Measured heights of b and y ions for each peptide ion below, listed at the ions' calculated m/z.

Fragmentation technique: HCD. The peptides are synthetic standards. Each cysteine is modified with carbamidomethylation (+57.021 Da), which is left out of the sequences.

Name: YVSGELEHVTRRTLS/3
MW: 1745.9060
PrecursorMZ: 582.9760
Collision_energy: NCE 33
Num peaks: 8
263.139 6 b2
485.283 4 y8^2+
549.804 1 y9^2+
606.346 5 y10^2+
670.868 1 y11^2+
699.378 11 y12^2+
742.894 100 y13^2+
792.429 11 y14^2+

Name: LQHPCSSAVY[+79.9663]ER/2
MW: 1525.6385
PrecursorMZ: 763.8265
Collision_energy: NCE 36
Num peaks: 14
175.119 12 y1
242.150 5 b2
304.162 2 y2
379.209 43 b3
547.191 7 y3
574.726 18 y9^2+
643.255 12 y10^2+
646.260 4 y4
717.297 7 y5
804.329 9 y6
891.361 24 y7
1051.391 15 y8
1148.444 100 y9
1285.503 4 y10

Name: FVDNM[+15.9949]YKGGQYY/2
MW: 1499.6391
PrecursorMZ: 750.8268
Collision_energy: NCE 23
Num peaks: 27
182.081 30 y1
247.144 59 b2
345.145 100 y2
362.171 24 b3
473.203 3 y3
476.214 10 b4
513.224 3 y8^2+
514.729 5 b9^2+
570.245 17 y9^2+
578.758 40 b10^2+
587.246 11 y5
623.249 24 b5
627.758 21 y10^2+
660.290 68 b11^2+
677.293 13 y11^2+
715.341 27 y6
786.313 13 b6
878.404 38 y7
914.408 10 b7
971.429 5 b8
1025.440 16 y8
1028.451 11 b9
1139.483 36 y9
1156.509 70 b10
1254.510 92 y10
1319.573 10 b11
1353.578 3 y11

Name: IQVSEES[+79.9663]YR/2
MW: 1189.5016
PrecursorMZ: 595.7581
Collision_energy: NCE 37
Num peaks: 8
175.119 27 y1
242.150 100 b2
338.182 31 y2
341.218 4 b3
505.181 4 y3
763.266 2 y5
850.298 14 y6
949.366 10 y7

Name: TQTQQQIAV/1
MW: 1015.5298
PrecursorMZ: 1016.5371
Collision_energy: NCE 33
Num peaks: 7
189.123 4 y2
230.114 100 b2
331.161 23 b3
459.220 21 b4
587.278 34 b5
715.337 21 b6
828.421 6 b7

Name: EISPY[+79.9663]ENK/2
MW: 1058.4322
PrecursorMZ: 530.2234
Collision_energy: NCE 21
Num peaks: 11
147.113 1 y1
243.134 17 b2
261.156 3 y2
330.166 6 b3
365.644 100 y5^2+
390.198 1 y3
409.160 86 y6^2+
465.702 1 y7^2+
633.228 3 y4
730.281 44 y5
817.313 50 y6

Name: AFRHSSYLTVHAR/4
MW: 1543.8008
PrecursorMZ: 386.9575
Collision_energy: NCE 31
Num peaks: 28
175.119 35 y1
192.111 58 y3^2+
219.113 3 b2
241.645 7 y4^2+
246.156 61 y2
256.640 14 b4^2+
292.169 8 y5^2+
300.156 7 b5^2+
343.672 15 b6^2+
348.711 11 y6^2+
375.214 19 b3
383.215 100 y3
425.204 41 b7^2+
430.243 4 y7^2+
442.906 3 y11^3+
473.759 4 y8^2+
481.746 15 b8^2+
482.283 37 y4
491.928 3 y12^3+
512.273 16 b4
532.270 4 b9^2+
583.331 73 y5
599.305 4 b5
686.337 13 b6
696.415 24 y6
849.400 23 b7
859.478 3 y7
962.484 6 b8

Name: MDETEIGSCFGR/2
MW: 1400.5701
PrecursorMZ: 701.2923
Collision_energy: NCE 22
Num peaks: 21
175.119 2 y1
232.140 6 y2
247.075 13 b2
376.117 15 b3
379.209 6 y3
477.165 10 b4
539.240 8 y4
578.259 4 y10^2+
606.208 25 b5
626.271 16 y5
635.772 2 y11^2+
683.293 100 y6
719.292 19 b6
776.313 3 b7
796.377 47 y7
863.345 2 b8
925.420 21 y8
1026.467 17 y9
1155.510 8 y10
1170.444 1 b10
1270.537 4 y11